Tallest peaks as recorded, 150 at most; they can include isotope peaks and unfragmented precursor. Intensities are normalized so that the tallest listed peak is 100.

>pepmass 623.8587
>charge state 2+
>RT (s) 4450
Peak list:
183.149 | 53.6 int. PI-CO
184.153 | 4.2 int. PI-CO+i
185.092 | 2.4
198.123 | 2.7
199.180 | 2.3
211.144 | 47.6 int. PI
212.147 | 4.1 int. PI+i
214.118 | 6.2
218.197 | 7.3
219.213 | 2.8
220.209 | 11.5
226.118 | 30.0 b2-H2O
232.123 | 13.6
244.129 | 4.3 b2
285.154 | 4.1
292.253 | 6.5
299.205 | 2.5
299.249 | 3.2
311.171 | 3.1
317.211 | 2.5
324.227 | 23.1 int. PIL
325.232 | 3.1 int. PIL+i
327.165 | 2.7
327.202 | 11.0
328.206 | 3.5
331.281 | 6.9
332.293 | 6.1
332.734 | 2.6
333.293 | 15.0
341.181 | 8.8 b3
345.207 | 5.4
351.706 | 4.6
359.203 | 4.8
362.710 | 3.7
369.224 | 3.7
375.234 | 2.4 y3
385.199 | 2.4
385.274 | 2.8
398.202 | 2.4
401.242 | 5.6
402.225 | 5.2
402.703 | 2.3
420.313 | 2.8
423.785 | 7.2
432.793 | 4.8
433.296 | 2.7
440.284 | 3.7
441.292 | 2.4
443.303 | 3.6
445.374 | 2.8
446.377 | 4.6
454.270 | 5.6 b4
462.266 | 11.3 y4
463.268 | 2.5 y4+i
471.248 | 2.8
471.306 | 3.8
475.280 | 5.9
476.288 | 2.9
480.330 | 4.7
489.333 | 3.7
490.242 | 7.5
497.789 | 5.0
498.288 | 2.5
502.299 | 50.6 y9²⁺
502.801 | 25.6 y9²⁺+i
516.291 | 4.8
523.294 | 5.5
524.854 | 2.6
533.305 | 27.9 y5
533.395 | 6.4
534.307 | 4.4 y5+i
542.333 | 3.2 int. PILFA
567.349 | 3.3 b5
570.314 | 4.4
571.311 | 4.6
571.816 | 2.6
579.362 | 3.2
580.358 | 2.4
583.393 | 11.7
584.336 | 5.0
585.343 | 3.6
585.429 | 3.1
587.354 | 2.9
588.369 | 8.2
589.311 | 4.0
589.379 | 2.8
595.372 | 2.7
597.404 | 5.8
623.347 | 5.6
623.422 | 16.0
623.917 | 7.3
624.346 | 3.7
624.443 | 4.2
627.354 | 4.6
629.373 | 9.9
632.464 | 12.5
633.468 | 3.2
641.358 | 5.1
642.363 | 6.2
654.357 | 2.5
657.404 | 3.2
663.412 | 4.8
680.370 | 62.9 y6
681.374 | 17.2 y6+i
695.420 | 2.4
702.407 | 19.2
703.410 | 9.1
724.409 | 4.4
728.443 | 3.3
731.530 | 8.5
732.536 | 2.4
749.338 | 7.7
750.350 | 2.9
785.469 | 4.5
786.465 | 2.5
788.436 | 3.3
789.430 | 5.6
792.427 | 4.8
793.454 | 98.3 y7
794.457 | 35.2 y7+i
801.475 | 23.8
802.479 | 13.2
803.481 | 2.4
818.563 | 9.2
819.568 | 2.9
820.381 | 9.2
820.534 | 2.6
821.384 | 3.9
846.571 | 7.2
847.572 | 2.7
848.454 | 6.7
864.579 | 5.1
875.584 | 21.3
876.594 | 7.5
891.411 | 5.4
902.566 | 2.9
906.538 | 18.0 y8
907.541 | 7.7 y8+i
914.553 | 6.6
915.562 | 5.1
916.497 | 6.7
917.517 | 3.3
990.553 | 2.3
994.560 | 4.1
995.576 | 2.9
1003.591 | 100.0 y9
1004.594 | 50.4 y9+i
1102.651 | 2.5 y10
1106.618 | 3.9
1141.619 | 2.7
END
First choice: [Carbamyl]-TVPILFASTVR [99%]
Chemical formula: C57H95N15O16
Monoisotopic mass: 1245.7081 Da
Precursor error: -4.2 ppm
Matched intensity: 52%

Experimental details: The sample comes from Homo sapiens. Sample conditions: strain: BT-474; material: cultured breast cancer cells; extract: full proteome, hydrophilic strong anion exchange fractionation; fraction: 1. Enzyme used for proteolysis: trypsin. Fragment ions were generated by HCD.